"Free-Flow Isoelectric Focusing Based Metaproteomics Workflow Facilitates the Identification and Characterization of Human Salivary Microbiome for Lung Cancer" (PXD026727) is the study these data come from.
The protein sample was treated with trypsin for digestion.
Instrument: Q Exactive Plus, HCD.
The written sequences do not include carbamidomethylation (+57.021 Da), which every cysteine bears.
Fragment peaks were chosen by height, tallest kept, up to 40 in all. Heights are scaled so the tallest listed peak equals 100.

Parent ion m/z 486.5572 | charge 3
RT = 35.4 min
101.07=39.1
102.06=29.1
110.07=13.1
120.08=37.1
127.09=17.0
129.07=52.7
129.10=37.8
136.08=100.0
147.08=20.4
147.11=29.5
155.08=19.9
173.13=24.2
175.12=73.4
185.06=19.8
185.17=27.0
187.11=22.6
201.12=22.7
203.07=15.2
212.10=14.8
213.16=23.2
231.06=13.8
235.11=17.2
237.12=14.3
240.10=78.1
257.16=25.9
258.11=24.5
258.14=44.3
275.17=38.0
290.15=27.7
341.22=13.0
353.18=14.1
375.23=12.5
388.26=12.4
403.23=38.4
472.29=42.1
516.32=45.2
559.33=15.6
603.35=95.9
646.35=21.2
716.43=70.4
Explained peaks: 175.12 is y1 +R | 375.23 is y3 +SL | 472.29 is y4 +P | 559.33 is y5 +S | 646.35 is y6 +S | 231.06 is b2 +DD | 203.07 is a2 | 136.08 is imm(Y)
Peptide call: DDTYGPYSSPSLR
ID confidence: almost certain
Alternative assignments: n/a
Modified residues: none
Precursor error: +1.9 ppm
Matched intensity: 23%
Bonds covered: 6 of 12
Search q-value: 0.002
Observed mass: 1456.650 Da
Order taken from the database: T3-Y7, S11-L12